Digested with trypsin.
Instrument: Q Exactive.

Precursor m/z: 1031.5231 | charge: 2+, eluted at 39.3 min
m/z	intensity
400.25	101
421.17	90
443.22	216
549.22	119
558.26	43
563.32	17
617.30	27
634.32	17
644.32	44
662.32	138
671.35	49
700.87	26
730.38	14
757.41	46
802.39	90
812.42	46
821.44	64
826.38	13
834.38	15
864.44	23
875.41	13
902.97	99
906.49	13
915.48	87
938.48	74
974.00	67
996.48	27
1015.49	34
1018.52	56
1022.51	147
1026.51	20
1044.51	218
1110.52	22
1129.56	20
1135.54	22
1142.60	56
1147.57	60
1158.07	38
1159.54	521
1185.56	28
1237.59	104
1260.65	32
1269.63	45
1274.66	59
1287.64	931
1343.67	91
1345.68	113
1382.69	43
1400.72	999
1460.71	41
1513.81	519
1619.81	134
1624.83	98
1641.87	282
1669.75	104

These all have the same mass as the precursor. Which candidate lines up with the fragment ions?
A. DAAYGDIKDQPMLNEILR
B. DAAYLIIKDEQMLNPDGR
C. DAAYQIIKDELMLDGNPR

C, sequence DAAYQIIKDELMLDGNPR.

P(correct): 99%
Fragment matches: 421.17 b4, 558.26 y5, 634.32 a6, 644.32 y11^2+, 662.32 b6, 671.35 y6, 700.87 y12^2+, 757.41 y13^2+, 802.39 y7, 812.42 y14-18^2+, 821.44 y14^2+, 902.97 y15^2+, 915.48 y8, 938.48 y16^2+, 974.00 y17^2+, 1018.52 b9, 1022.51 p-18^2+, 1026.51 y9-18, 1044.51 y9, 1129.56 b10-18, 1147.57 b10, 1159.54 y10, 1260.65 b11, 1269.63 y11-18, 1287.64 y11, 1400.72 y12, 1513.81 y13, 1619.81 b14, 1624.83 y14-17, 1641.87 y14